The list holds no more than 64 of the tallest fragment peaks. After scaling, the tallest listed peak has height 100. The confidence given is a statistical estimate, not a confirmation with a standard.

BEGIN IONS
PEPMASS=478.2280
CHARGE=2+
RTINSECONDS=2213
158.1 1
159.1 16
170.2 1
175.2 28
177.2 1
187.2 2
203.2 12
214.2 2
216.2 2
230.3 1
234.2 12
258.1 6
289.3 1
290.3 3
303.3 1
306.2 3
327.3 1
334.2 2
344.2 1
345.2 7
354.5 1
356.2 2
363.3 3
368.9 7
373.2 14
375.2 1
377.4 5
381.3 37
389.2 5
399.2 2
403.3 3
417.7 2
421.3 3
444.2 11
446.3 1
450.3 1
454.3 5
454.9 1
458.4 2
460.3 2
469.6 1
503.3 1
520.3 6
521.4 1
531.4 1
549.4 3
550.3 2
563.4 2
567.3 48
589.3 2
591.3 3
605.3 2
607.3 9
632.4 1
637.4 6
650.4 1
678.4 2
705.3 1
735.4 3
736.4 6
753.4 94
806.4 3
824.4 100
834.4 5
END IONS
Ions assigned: 159.1 [Imm-W] | 175.2 [a2] | 203.2 [b2] | 216.2 [y2-H2O] | 234.2 [y2] | 363.3 [y3-H2O] | 377.4 [y5^2] | 381.3 [y3] | 389.2 [b3] | 549.4 [y4-H2O] | 567.3 [y4] | 735.4 [y5-H2O] | 736.4 [y5-NH3] | 753.4 [y5] | 806.4 [y6-H2O] | 824.4 [y6]
Suggested sequence: MAWWFSK - 0.99
PTMs: none
Chemical formula: C48H62N10O9S
Calculated monoisotopic mass: 954.4422 Da
Precursor mass error: -0.8 ppm

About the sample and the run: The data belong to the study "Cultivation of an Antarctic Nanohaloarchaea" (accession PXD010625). Sample conditions: run type: fraction series; organism: Candidatus Nanohaloarchaeum antarcticus with Halorubrum lacusprofundi (enrichment co-culture); material: cells (whole cell protein extract); extract: SDS-PAGE gel slice, in-gel trypsin digest; fraction: gel slice 52-95 kDa. The protein sample was treated with trypsin for digestion. Analysis was carried out on Orbitrap Fusion Lumos. MS2 resolution: low (0.5 m/z tolerance).